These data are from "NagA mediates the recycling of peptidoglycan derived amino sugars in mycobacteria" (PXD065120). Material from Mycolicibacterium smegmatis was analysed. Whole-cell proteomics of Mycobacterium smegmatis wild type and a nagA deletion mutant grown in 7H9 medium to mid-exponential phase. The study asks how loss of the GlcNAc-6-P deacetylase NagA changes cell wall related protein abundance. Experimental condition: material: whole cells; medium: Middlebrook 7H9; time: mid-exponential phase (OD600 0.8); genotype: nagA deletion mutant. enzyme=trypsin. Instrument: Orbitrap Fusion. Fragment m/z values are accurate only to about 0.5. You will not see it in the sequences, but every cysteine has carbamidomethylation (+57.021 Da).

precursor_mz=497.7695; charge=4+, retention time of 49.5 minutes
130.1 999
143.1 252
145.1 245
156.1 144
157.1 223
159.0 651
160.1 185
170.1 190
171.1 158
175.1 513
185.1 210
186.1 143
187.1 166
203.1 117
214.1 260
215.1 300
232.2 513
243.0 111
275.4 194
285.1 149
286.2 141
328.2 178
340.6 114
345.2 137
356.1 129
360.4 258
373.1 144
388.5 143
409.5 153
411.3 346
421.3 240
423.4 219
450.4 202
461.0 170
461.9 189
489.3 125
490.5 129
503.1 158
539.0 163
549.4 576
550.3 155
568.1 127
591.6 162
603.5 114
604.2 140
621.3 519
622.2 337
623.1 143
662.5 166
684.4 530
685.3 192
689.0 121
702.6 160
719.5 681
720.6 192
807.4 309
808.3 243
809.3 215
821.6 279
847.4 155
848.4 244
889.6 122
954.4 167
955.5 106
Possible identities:
1. TTSNAHTLTGDGLGIVFRK | confident, 99%
PTMs: none
Formula: C86H142N26O28
Calculated monoisotopic mass: 1987.0487 Da
Error: +0.1 ppm
Intensity explained: 23%
Backbone bonds with an ion: 9 of 18
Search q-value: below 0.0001
Protein: Succinate dehydrogenase flavoprotein subunit (sdhA, I7FYK4)
Assigned peaks: y3 +FRK 450.4, y4 +V 549.4, y4^2+ 275.4, y5 +I 662.5, y6 +G 719.5, y6^2+ 360.4, y8 +GL 889.6, y9^2+ +D 503.1, y11^3+ +TG 388.5, y13^2+ +TL 689.0, b2 +TT 203.1, b2-H2O 185.1, a2 175.1